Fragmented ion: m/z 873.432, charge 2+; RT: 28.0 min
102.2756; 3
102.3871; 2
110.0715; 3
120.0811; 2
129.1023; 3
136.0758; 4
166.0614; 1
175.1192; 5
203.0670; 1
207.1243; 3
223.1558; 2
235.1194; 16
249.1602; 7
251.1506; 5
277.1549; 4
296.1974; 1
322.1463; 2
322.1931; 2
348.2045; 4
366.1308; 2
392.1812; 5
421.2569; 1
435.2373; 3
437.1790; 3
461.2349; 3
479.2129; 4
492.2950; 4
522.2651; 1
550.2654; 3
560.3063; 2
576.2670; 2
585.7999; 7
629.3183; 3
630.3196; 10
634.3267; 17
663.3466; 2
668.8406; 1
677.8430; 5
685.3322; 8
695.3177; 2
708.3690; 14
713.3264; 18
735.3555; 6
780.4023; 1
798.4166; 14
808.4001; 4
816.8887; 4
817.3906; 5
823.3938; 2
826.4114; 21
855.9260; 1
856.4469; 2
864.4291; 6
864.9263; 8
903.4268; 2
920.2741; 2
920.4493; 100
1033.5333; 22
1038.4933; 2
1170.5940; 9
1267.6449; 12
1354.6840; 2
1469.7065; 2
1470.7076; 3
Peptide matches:
1. LYDSPHLPDSEAVFR - 99%
Modifications: none; Formula: C79H116N20O25; Theoretical neutral mass: 1744.8420 Da; Explained intensity: 89%; Protein: DNA repair and recombination protein RadA (radA, P0CW59); Location: 300-314; Taxon: Methanococcus maripaludis
Fragment assignments: 175.12 -> y1; 421.26 -> y3; 492.30 -> y4; 708.37 -> y6; 823.39 -> y7; 920.45 -> y8; 1033.53 -> y9; 1170.59 -> y10; 585.80 -> y10²⁺; 1267.64 -> y11; 634.33 -> y11²⁺; 1354.68 -> y12; 677.84 -> y12²⁺; 1469.71 -> y13; 735.36 -> y13²⁺; 816.89 -> y14²⁺; 277.15 -> b2; 392.18 -> b3; 479.21 -> b4; 576.27 -> b5; 713.33 -> b6; 826.41 -> b7; 1038.49 -> b9; 903.43 -> y8-NH3; 668.84 -> y12-H2O²⁺; 695.32 -> b6-H2O; 808.40 -> b7-H2O; 249.16 -> a2; 685.33 -> a6; 798.42 -> a7; 864.43 -> precursor-H2O²⁺; 203.07 -> internal-DS; 207.12 -> internal-PH-CO; 223.16 -> internal-HL-CO; 235.12 -> internal-PH; 251.15 -> internal-HL; 348.20 -> internal-PHL; 366.13 -> internal-YDS; 435.24 -> internal-SPHL; 437.18 -> internal-DSPH; 110.07 -> H immonium; 120.08 -> F immonium; 136.08 -> Y immonium; 817.39 -> y14²⁺ 13C; 864.93 -> precursor-H2O²⁺ 13C; 1470.71 -> y13 13C

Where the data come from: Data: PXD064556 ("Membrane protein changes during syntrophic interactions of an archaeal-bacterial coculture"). The study's record names Nitratidesulfovibrio vulgaris str. Hildenborough and Methanococcus maripaludis S2. Proteins were digested with trypsin. Acquired on Orbitrap Exploris 480 with HCD.